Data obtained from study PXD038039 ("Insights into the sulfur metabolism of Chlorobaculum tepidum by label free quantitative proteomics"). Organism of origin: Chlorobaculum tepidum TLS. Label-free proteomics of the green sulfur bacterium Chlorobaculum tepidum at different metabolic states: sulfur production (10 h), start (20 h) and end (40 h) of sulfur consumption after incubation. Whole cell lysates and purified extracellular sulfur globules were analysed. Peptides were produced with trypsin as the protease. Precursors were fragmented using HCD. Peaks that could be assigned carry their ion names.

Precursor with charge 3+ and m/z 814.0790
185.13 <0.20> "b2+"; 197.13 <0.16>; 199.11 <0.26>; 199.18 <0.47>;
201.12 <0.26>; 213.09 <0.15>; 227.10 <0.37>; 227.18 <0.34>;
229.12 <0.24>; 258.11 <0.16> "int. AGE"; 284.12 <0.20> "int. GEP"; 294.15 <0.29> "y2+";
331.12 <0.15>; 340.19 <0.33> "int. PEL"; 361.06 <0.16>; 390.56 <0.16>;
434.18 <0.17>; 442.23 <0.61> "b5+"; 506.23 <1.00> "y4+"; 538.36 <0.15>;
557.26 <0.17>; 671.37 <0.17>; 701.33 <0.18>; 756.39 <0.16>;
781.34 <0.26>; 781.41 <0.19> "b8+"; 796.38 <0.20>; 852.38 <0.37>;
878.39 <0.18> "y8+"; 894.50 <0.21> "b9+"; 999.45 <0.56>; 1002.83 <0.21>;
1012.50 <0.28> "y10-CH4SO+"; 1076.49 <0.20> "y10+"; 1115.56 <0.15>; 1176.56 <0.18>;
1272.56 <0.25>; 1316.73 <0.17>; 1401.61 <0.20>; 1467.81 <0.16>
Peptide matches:
* ALAGEPELLLLDEPTASVDPDM(+15.99)K - high
Elemental formula: C106H174N24O39S | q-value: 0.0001 | Protein's organism: Chlorobaculum tepidum
Further peaks fit a co-eluting peptide: ILESWFASEFEGGR [z=2] - 227.18 b2+, 781.34 y7+, 852.38 y8+, 999.45 y9+, 1272.56 y11+, 1401.61 y12+